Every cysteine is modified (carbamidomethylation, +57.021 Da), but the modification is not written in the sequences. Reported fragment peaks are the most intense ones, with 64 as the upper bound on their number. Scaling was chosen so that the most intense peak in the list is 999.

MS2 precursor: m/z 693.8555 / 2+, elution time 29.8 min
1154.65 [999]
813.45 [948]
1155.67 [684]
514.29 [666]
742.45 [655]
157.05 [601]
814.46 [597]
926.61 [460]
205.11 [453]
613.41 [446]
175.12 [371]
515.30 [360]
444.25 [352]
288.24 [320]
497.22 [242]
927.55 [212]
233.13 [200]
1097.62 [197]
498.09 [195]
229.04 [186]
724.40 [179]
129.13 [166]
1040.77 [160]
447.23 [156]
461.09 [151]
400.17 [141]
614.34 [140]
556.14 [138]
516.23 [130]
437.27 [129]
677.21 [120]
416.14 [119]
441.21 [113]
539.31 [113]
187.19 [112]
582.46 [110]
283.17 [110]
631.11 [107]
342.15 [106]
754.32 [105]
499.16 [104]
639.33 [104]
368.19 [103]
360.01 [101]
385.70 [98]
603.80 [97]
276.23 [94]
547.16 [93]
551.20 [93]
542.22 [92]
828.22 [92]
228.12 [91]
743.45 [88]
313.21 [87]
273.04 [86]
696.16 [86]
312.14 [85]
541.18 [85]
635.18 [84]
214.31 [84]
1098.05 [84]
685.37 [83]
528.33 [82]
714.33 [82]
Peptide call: TMGGNLAEVPELR, 99%
Calculated mass: 1385.6973 Da
Mass error: -0.6 ppm
Matched intensity: 63%
Protein match: dihydroxy-acid dehydratase (CHLRE_03g206600v5, A8IX80)
Location: 394-406
Neutral mass: 1385.696 Da
Order taken from the database: T1-M2, G4-N5, P10-E11
Ion assignments: 1154.65 [y11]; 813.45 [y7]; 1155.67 [y11 iso1]; 514.29 [y4]; 742.45 [y6]; 157.05 [y1-H2O]; 814.46 [y7 iso1]; 926.61 [y8]; 205.11 [a2]; 613.41 [y5]; 175.12 [y1]; 444.25 [b5-NH3]; 288.24 [y2]; 927.55 [y8 iso1]; 233.13 [b2]; 1097.62 [y10]; 724.40 [y6-H2O]; 461.09 [b5]; 614.34 [y5 iso1]; 743.45 [y6 iso1]

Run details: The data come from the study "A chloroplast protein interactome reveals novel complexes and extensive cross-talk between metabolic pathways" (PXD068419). Organism of origin: Chlamydomonas reinhardtii. Cryo-ground cells, digitonin solubilization, anti-FLAG magnetic bead pull-down with 3xFLAG peptide elution, short SDS-PAGE, in-gel trypsin digestion; nanoLC C18 30-min gradient, Orbitrap Fusion Lumos DDA positive mode, HCD ion-trap MS2. The sample: material: cells; genotype: expressing Venus-3xFLAG-tagged chloroplast protein; treatment: anti-FLAG affinity purification; medium: TP medium, air bubbling, 150 umol photons m-2 s-1 light; extract: FLAG pull-down eluate, in-gel tryptic digest. Proteolysis: trypsin. Which instrument? Orbitrap Fusion Lumos. Fragments were measured at unit resolution, so match them within 0.5 m/z.